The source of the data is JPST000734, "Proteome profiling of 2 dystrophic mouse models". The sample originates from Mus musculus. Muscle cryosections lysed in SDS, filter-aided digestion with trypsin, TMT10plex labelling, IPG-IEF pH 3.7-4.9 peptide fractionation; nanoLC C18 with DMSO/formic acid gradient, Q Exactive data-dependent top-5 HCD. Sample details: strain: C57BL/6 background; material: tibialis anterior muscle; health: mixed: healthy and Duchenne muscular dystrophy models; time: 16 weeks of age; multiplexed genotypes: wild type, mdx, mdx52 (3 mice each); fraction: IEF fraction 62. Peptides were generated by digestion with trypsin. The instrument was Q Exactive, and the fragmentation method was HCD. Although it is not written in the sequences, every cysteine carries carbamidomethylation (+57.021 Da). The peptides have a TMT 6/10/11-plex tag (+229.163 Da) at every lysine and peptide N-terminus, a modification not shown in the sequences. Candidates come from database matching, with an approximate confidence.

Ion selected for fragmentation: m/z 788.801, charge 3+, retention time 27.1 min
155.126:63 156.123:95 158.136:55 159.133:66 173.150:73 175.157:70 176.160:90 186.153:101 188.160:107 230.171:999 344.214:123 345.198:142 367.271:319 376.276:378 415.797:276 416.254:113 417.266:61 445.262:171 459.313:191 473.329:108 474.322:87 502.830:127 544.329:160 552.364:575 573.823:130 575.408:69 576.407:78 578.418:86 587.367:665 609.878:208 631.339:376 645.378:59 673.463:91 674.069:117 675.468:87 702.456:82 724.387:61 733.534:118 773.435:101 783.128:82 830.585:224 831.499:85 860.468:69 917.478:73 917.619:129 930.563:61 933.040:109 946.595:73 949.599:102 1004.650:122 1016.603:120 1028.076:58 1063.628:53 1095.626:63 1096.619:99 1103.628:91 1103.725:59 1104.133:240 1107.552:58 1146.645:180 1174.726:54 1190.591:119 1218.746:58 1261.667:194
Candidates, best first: {"DKEVTDDVSSPKK": "99%"}
Modifications: only the fixed ones | Intensity explained: 57% | From protein: Triadin (Trdn, E9Q9K5) | Protein positions: 633-645 | Species: Mus musculus | Precursor neutral mass: 2363.381 Da | Order taken from the database: T5-D6
Peak labels:
  230.171 whole tag
  345.198 b1
  367.271 y2++
  376.276 y1
  415.797 y3++
  416.254 b3++
  459.313 y4++
  502.830 y5++
  552.364 y6++
  573.823 b6++
  609.878 y7++
  631.339 b7++
  674.069 y12+++
  702.456 b2
  724.387 b9++
  733.534 y2
  783.128 precursor-NH3+++
  830.585 y3
  831.499 b3
  917.619 y4
  930.563 b4
  1004.650 y5
  1103.725 y6
  1146.645 b6
  1218.746 y7
  1261.667 b7